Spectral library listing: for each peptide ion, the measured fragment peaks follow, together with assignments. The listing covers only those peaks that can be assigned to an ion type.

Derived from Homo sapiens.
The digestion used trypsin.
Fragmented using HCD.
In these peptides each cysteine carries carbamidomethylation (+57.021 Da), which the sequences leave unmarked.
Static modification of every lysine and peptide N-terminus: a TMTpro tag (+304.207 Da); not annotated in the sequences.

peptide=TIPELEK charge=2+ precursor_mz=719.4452
919.540[999] y5,
406.263[867] b1,
519.346[561] b2,
451.320[353] y1,
305.215[233] whole tag,
693.445[215] y3,
491.351[203] a2,
580.362[184] y2,
745.441[176] b4,
501.336[164] b2-H2O,
1032.624[111] y6,
987.567[98] b6,
858.526[86] b5,
378.268[83] a1,
227.102[74] int(PE),
822.487[54] y4,
469.228[54] int(PELE),
340.186[47] int(IPE),
901.527[45] y5-H2O,
830.532[32] a5
ID confidence: confident

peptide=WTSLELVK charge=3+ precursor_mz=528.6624
451.321[999] y1,
679.374[424] b3,
550.388[392] y2,
921.501[372] b5,
661.364[290] b3-H2O,
792.453[259] b4,
491.295[177] b1,
592.342[135] b2,
663.474[130] y3,
305.215[124] whole tag,
774.448[72] b4-H2O,
764.463[67] a4,
215.139[59] int(LE-CO),
893.504[58] a5,
574.332[53] b2-H2O,
1034.584[51] b6,
463.299[50] a1,
243.134[48] int(LE),
173.128[28] int(SL-CO),
201.123[27] int(SL)
ID confidence: confident

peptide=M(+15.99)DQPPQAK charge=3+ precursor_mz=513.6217
522.358[999] y2,
695.336[975] b3,
747.470[942] y4,
451.322[801] y1,
567.278[774] b2,
452.251[763] b1,
422.765[649] y5^2,
631.339[601] b3-CH4SO,
503.279[527] b2-CH4SO,
374.239[507] y4^2,
305.215[377] whole tag,
633.391[373] y3-NH3,
650.417[293] y3,
226.118[255] int(QP),
667.342[242] a3,
365.726[209] y4-NH3^2,
323.172[207] int(QPP),
844.522[121] y5,
195.113[105] int(PP),
677.323[104] b3-H2O,
198.124[93] int(QP-CO),
394.209[92] int(PPQA),
678.312[85] b3-NH3,
244.091[69] int(DQ),
297.156[69] int(PQA)
ID confidence: confident

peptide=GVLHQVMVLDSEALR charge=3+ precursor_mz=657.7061
110.071[999] H immonium,
574.390[630] b3,
420.258[332] b5^2,
461.307[260] b2,
575.313[230] y5,
356.228[199] b4^2,
1033.532[183] y9,
175.119[156] y1,
803.423[145] y7,
711.449[134] b4,
902.491[132] y8,
1132.599[122] y10,
469.791[115] b6^2,
690.338[82] y6,
266.125[64] int(HQ),
359.240[63] y3,
546.396[54] a3,
362.238[52] b1,
683.453[50] a4,
433.311[48] a2,
200.139[43] int(QV-CO),
228.134[38] int(QV),
1260.663[38] y11,
1243.637[35] y11-NH3,
305.215[29] whole tag,
203.120[29] int(VM-CO),
231.116[29] int(VM),
158.092[28] y1-NH3,
271.176[27] y2-NH3,
535.312[27] b7^2,
403.146[24] int(DSEA),
251.150[24] int(LH),
379.208[18] int(LHQ)
ID confidence: confident

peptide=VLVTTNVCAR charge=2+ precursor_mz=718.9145
1033.543[999] y9,
404.284[920] b1,
175.119[729] y1,
305.215[673] whole tag,
517.368[515] b2,
616.436[482] b3,
376.289[470] a1,
920.459[402] y8,
821.391[377] y7,
932.573[343] b6,
389.160[325] y3-NH3,
158.092[175] y1-NH3,
602.269[173] y5-NH3,
406.186[159] y3,
246.156[148] y2,
505.252[116] y4,
112.087[114] R-NH3 immonium,
800.520[111] b5-H2O
ID confidence: confident